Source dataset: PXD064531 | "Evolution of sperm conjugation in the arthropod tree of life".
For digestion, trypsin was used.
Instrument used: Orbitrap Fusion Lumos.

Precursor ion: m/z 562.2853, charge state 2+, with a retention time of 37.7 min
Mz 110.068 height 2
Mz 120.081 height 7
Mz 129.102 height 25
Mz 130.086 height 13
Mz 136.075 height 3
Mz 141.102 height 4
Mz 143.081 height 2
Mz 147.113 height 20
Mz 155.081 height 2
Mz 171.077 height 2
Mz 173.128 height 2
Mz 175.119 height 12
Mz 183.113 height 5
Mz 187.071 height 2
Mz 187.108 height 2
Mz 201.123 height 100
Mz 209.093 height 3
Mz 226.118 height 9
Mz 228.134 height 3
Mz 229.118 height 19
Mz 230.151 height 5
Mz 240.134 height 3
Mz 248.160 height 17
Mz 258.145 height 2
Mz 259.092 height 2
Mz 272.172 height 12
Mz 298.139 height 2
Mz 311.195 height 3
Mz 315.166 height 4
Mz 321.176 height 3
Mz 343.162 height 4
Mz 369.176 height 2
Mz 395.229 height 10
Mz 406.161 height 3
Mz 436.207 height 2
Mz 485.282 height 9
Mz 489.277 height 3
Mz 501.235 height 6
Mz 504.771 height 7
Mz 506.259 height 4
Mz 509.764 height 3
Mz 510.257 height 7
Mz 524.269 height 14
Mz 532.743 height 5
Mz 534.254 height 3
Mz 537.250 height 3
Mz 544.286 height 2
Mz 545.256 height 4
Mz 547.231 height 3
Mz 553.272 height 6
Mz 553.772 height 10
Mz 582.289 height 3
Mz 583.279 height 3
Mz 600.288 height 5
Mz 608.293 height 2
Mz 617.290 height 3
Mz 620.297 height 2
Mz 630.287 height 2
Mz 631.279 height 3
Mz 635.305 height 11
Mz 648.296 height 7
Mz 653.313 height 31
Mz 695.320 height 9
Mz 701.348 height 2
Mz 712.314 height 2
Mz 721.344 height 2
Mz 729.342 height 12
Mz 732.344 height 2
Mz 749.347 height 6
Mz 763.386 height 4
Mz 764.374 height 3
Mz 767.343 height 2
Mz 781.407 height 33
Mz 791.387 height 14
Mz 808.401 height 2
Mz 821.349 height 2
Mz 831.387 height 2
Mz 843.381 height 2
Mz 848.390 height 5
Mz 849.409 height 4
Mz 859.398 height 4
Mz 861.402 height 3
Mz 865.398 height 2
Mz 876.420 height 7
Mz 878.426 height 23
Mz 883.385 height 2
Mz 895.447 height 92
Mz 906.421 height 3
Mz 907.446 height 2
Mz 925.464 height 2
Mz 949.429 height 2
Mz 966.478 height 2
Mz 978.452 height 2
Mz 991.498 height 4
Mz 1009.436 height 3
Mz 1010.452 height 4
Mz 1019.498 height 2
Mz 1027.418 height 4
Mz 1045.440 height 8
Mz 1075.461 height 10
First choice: DINKEEFTK
Confidence in the match: high
Mods: none
Molecular formula: C49H78N12O18
Calculated mass: 1122.5557 Da
Precursor error: +0.3 ppm
Share of listed intensity explained: 64%
Backbone bonds with an ion: 8 of 8
Observed mass: 1122.556 Da
Residues whose order the peaks leave open: none
Fragment ions:
120.08: imm F
129.10: y1-H2O
130.09: y1-NH3
147.11: y1
201.12: a2
228.13: IN internal
229.12: b2
230.15: y2-H2O
240.13: KE-H2O internal
248.16: y2
258.15: KE internal
259.09: EE internal
315.17: a3
343.16: b3
395.23: y3
406.16: EEF internal
504.77: y8^2
506.26: y4-H2O
524.27: y4
534.25: KEEF internal
553.77: precursor-NH3^2
582.29: b5-H2O
635.31: y5-H2O
653.31: y5
701.35: a6
712.31: b6-NH3
729.34: b6
764.37: y6-NH3
781.41: y6
878.43: y7-NH3
895.45: y7